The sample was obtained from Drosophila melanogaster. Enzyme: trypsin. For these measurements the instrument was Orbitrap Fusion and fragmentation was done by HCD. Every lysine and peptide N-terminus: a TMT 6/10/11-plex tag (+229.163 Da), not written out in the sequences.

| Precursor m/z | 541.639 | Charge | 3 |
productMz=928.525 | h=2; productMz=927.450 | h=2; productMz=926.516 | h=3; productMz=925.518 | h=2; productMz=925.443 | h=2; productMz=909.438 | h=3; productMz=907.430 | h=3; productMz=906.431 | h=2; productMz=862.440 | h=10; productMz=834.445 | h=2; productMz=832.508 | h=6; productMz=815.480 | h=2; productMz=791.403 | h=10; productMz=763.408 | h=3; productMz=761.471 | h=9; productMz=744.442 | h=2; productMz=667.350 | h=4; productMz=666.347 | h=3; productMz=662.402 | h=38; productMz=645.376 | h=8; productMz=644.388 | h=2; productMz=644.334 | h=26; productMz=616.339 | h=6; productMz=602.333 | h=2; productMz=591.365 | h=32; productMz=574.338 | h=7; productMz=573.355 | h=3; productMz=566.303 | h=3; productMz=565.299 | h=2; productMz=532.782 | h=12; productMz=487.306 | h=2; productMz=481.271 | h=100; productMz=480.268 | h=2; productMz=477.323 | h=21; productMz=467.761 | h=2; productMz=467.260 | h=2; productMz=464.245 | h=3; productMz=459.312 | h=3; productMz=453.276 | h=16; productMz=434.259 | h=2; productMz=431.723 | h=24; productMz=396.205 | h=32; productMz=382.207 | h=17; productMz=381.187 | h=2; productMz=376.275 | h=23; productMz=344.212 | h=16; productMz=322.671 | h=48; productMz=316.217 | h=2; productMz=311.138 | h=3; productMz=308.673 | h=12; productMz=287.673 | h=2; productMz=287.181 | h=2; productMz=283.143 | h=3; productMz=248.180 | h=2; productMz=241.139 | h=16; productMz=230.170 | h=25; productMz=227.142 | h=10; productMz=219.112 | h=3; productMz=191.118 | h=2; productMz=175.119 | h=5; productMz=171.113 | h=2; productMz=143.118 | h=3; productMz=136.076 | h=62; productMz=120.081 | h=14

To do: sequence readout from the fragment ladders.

The precursor is at m/z 541.639, its charge is 3+, and its neutral mass is 1621.895 Da.

y series, C-terminal residue first, counted from water plus a proton (19.018):
y1 376.275: +357.257 = K(+229.16)
y2 477.323: +101.048 = T
y3 591.365: +114.042 = N
y4 662.402: +71.037 = A
y5 761.471: +99.069 = V
y6 832.508: +71.037 = A
MH+ minus the last y ion: 790.39 = an unread stretch

b series, N-terminal end first, starting from the mass of a proton (1.007):
b1 344.212: +343.205 = N with the terminal +229.16
b2 481.271: +137.059 = H
b3 644.334: +163.063 = Y
b4 791.403: +147.069 = F
b5 862.440: +71.037 = A

This spectrum was matched to NHYFAVANTK, which has a computed mass of 1621.898 Da.

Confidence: secure, 99%
Labelled peaks: {"376.28": "y1", "477.32": "y2", "591.37": "y3", "662.40": "y4", "761.47": "y5", "832.51": "y6", "344.21": "b1", "481.27": "b2", "241.14": "b2^2", "644.33": "b3", "322.67": "b3^2", "791.40": "b4", "396.21": "b4^2", "862.44": "b5", "431.72": "b5^2", "459.31": "y2-H2O", "573.36": "y3-H2O", "574.34": "y3-NH3", "287.18": "y3-H2O^2", "287.67": "y3-NH3^2", "644.39": "y4-H2O", "645.38": "y4-NH3", "744.44": "y5-NH3", "815.48": "y6-NH3", "464.25": "b2-NH3", "316.22": "a1", "453.28": "a2", "616.34": "a3", "763.41": "a4", "834.45": "a5", "143.12": "int. AV-CO", "171.11": "int. AV", "191.12": "int. FA-CO", "219.11": "int. FA", "283.14": "int. YF-CO", "311.14": "int. YF", "120.08": "F immonium", "136.08": "Y immonium", "230.17": "tag ion"}